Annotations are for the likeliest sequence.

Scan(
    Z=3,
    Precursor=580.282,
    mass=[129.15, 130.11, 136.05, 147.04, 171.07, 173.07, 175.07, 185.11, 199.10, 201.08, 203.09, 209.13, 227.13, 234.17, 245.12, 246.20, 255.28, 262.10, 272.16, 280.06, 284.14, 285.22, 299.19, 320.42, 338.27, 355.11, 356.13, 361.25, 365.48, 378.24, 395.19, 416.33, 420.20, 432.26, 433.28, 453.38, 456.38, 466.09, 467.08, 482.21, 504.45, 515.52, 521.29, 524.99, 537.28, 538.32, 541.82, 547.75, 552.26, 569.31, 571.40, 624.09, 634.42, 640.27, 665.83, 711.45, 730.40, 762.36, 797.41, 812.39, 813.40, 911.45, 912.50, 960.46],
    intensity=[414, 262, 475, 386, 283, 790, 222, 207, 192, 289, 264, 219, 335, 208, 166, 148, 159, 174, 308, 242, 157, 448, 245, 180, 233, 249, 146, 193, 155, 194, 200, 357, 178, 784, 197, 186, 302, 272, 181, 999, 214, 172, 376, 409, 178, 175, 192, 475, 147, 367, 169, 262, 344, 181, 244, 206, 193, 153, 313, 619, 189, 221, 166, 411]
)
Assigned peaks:
171.07  a2
175.07  y1
199.10  b2
245.12  y2-NH3
262.10  y2
284.14  a3
285.22  y5++
361.25  y3
395.19  b4-H3PO4
416.33  y12+++
432.26  y4
433.28  y4 13C
456.38  y9++
524.99  y10++
547.75  prec-H3PO4+++
552.26  y5-NH3
569.31  y5
624.09  y12++
640.27  y6
711.45  y7
730.40  b7-H3PO4 or b14-H2O++
812.39  y8
813.40  y8 13C
911.45  y9
Rank 1: [Gln->pyro-Glu]-QSLT[Phospho]PTHVTAAHAVSR, 95%
Calculated mass: 1737.8199 Da
Backbone bonds with an ion: 12 of 15
From protein: Mitogen-activated protein kinase kinase kinase 10 (Map3k10, Q66L42)
Organism: Mus musculus
Stretches of unproven order: Q1-S2, L3-T4, P5-T6

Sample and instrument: The analysed material came from Mus musculus. Spectra were acquired on Orbitrap Fusion Lumos. Expect fragment mass errors of up to 0.5 m/z.